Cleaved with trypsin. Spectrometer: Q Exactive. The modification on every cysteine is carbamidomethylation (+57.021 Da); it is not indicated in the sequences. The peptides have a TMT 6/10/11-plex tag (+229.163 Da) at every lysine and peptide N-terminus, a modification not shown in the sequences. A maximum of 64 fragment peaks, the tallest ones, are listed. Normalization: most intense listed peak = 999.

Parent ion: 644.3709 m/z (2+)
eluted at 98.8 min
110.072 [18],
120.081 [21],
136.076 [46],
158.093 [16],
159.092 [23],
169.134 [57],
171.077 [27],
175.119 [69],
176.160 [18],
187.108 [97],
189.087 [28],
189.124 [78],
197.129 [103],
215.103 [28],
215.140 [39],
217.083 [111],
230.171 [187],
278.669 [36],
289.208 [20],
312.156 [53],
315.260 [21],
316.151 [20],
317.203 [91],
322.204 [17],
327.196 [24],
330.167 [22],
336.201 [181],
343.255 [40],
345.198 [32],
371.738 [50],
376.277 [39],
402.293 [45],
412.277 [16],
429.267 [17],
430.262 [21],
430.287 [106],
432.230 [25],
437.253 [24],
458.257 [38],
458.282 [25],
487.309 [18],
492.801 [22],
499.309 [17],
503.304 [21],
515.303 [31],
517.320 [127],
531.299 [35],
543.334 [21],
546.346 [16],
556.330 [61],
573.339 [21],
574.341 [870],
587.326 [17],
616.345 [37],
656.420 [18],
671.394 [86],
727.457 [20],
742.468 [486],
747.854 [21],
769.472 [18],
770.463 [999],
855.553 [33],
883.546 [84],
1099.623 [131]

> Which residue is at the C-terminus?
Alanine (A).

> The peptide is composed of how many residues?
The peptide is 11 residues long.

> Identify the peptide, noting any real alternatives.
SISGPVITDVA (prob. 0.99)

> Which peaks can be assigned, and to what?
int. PV-CO (169.134), int. DV-CO (187.108), int. TD-CO (189.087), y2 (189.124), int. PV (197.129), int. DV (215.103), int. IT (215.140), int. TD (217.083), cleaved tag (230.171), a1 (289.208), int. ITD-H2O (312.156), int. TDV (316.151), b1 (317.203), int. ITD (330.167), a2 (402.293), b2-H2O (412.277), b2 (430.287), b3-H2O (499.309), b3 (517.320), a4 (546.346), b4-H2O (556.330), b4 (574.341), b5 (671.394), a6 (742.468), b6 (770.463), a7 (855.553), b7 (883.546), b9 (1099.623)

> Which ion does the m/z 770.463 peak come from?
m/z 770.463 is b6: the first 6 residues (SISGPV), charge 1+.

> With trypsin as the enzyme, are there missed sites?
The peptide contains none.

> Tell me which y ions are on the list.
y2.

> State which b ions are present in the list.
b1, b2, b3, b4, b5, b6, b7 and b9.